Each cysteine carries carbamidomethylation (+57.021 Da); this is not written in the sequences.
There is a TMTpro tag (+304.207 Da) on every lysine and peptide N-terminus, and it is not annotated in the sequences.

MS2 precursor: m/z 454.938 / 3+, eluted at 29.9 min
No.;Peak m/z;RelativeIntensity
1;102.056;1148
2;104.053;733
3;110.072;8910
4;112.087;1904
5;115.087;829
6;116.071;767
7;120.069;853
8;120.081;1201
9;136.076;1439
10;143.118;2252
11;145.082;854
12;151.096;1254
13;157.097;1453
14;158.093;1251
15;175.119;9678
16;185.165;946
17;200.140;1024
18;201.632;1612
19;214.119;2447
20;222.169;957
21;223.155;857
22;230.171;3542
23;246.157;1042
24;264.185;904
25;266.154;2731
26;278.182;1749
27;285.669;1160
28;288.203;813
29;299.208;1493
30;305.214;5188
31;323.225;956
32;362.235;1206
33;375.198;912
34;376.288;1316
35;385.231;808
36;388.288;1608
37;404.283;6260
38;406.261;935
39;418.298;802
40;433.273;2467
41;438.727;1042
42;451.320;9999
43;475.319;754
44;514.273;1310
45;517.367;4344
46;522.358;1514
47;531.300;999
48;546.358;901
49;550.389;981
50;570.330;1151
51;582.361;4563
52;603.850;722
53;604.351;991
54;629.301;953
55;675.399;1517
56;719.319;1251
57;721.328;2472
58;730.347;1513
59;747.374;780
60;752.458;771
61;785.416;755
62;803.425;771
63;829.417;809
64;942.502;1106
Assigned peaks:
m/z 175.119: y1
m/z 201.632: y3(2+)
m/z 531.300: y4
m/z 266.154: y4(2+)
m/z 747.374: y6
m/z 404.283: b1
m/z 517.367: b2
m/z 158.093: y1-NH3
m/z 385.231: y3-NH3
m/z 514.273: y4-NH3
m/z 629.301: y5-NH3
m/z 730.347: y6-NH3
m/z 829.417: y7-NH3
m/z 942.502: y8-NH3
m/z 376.288: a1
m/z 102.056: immonium E
m/z 112.087: immonium R-NH3
m/z 305.214: whole tag
Likeliest peptide: VLVTDEARR
Conf.: secure, 99%
Mods: only the fixed ones | Chemical formula: C52[13C]7H104N16[15N]2O18 | Monoisotopic mass: 1361.7952 Da | Intensity explained: 36% | Cleavages seen: 6 of 8

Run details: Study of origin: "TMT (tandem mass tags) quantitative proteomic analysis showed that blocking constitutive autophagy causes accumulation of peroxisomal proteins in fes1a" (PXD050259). The sample material stems from Arabidopsis thaliana. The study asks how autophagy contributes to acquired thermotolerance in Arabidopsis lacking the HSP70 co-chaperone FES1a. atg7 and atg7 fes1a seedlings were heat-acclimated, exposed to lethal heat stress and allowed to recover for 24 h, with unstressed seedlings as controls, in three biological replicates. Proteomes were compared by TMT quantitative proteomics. Conditions of this sample: material: seedlings; medium: MS solid medium. Digested with trypsin. MS2 spectra: HCD, acquired on Q Exactive HF.